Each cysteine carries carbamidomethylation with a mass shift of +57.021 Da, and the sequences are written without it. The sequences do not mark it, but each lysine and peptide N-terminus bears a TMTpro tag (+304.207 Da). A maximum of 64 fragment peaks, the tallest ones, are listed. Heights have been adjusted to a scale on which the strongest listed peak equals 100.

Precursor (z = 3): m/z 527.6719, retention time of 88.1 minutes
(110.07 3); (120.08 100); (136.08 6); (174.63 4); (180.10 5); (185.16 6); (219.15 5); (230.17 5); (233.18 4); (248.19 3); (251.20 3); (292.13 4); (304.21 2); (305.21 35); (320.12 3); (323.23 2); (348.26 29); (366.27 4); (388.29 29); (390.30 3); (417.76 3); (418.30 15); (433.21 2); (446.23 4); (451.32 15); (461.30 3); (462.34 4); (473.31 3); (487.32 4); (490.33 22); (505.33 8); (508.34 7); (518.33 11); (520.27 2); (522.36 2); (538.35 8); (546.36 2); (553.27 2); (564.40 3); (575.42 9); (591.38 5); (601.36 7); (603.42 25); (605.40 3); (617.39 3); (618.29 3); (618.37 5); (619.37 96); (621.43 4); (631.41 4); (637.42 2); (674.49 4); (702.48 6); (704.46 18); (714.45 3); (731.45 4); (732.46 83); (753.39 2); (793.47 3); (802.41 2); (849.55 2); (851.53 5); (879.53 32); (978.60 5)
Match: unidentified
Measured neutral mass: 1579.994 Da

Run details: The analysed material came from Rattus norvegicus. The sample: material: hippocampus; time: aged (70 weeks old at start); tmt mix: ethanol gavage and water gavage rats; fraction: 3. The peptides come from proteins digested with trypsin. Instrument | Q Exactive HF.